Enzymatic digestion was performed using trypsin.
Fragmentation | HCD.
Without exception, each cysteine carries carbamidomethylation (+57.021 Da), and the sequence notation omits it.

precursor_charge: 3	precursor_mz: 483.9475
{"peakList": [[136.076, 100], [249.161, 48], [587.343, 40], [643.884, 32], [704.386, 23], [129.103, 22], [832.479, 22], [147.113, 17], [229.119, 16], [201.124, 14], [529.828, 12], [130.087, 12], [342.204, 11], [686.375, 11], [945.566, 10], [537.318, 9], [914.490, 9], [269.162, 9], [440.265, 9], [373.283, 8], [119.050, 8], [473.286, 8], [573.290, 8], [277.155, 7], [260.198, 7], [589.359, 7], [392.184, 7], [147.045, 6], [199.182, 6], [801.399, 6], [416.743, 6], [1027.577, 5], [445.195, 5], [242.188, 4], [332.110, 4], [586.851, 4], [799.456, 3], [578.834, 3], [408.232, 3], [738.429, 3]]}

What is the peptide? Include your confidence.
#1 YLDLLKDTN[+0.9840]LIK - firm, 99%

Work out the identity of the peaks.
{"y(1)-H2O": 129.103, "y(1)-NH3": 130.087, "imm. Y": 136.076, "y(1)": 147.113, "int(LD-CO)": 201.124, "int(LD)": 229.119, "y(2)-H2O": 242.188, "a(2)": 249.161, "y(2)": 260.198, "b(2)": 277.155, "int(DTN[+0.9840])": 332.110, "int(LDL)": 342.204, "y(3)": 373.283, "b(3)": 392.184, "y(7)-NH3++": 408.232, "y(7)++": 416.743, "int(DTN[+0.9840]L)": 445.195, "y(8)++": 473.286, "y(9)++": 529.828, "y(10)-NH3++": 578.834, "y(10)++": 587.343, "y(5)": 589.359, "y(11)++": 643.884, "y(6)-H2O": 686.375, "y(6)": 704.386, "y(7)": 832.479, "y(8)": 945.566}

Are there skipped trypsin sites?
Yes, 1; the enzyme did not cut after K6.

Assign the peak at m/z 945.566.
The signal at m/z 945.566 is annotated y(8): the last 8 residues (LKDTNLIK), charge 1+.